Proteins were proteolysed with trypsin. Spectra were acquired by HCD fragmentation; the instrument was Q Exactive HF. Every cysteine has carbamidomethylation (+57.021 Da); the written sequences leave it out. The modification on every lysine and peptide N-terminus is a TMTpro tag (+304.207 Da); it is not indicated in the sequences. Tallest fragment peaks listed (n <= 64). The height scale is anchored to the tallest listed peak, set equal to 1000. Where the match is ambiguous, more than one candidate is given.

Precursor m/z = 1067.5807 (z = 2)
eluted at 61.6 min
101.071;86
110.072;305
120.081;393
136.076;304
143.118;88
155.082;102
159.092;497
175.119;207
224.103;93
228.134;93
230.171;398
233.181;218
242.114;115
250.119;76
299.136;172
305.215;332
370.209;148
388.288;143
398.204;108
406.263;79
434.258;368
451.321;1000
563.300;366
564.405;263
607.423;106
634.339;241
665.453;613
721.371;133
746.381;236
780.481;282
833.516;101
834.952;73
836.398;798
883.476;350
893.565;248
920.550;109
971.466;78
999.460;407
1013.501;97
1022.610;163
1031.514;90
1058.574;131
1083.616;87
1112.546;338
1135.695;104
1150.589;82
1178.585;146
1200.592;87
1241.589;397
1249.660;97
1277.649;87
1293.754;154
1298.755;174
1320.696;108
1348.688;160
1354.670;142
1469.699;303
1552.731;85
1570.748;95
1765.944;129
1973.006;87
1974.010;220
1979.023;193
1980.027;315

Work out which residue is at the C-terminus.
K = lysine.

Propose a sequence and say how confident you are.
EEASDYLELDTIK
Reliability: 99%

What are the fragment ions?
y1 +K	451.321
y2 +I	564.405
y3 +T	665.453
y4 +D	780.481
y5 +L	893.565
y6 +E	1022.610
y7 +L	1135.695
y8 +Y	1298.755
b1 +E	434.258
b2 +E	563.300
b3 +A	634.339
b4 +S	721.371
b5 +D	836.398
b6 +Y	999.460
b7 +L	1112.546
b8 +E	1241.589
b9 +L	1354.670
b10 +D	1469.699
b11 +T	1570.748
b11-H2O	1552.731
a1	406.263
a6	971.466
prec-H2O^2	1058.574
Y immonium	136.076
intact tag	305.215

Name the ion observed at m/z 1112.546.
Ion b7 is the peak at m/z 1112.546: the first 7 residues (EEASDYL), charge 1+.

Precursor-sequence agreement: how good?
The m/z should be 1067.5742 in theory, so the error is +6.1 ppm.

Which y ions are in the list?
y1, y2, y3, y4, y5, y6, y7 and y8.

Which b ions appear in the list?
b1, b2, b3, b4, b5, b6, b7, b8, b9, b10 and b11.